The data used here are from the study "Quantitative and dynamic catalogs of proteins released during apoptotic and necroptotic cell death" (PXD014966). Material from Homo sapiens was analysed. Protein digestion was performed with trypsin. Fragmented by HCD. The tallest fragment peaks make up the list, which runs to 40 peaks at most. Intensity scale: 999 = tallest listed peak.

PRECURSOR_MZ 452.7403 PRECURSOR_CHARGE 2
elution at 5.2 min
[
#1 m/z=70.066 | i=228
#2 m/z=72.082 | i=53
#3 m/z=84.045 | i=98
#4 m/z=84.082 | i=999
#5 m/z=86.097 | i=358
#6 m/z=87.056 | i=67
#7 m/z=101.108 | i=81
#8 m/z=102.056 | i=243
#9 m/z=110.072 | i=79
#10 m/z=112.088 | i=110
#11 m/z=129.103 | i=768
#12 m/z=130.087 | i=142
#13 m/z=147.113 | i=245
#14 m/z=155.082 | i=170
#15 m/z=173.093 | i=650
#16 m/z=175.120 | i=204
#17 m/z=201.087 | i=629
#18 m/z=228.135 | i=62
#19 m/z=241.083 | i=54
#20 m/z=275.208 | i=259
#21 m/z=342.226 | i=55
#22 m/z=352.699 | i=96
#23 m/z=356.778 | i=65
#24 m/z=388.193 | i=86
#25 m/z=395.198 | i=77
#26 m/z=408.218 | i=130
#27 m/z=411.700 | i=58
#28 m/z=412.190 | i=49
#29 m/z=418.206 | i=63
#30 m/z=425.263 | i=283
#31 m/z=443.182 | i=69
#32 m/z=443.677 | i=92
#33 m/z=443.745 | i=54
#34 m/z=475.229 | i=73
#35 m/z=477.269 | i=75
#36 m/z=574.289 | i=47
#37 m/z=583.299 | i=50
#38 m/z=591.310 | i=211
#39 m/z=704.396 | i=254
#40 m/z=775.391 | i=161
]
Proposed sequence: AELNSDKK
Match confidence: 99%
Modifications: none
Formula: C37H65N11O15
Calculated mass: 903.4662 Da
Mass error: -0.1 ppm
Intensity explained: 72%
Cleavages seen: 5 of 7
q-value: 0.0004
Protein match: AP-1 complex subunit beta-1 (AP1B1, Q10567)
Stretches of unproven order: A1-E2, S5-D6
Fragment annotation:
147.113: y1
275.208: y2
477.269: y4
591.310: y5
704.396: y6
352.699: y6^2
201.087: b2
129.103: y1-H2O
130.087: y1-NH3
574.289: y5-NH3
408.218: y7-H2O^2
173.093: a2
228.135: LN internal
84.045: E-H2O immonium
84.082: K-NH3 immonium
86.097: L/I immonium
87.056: N immonium
101.108: K immonium
102.056: E immonium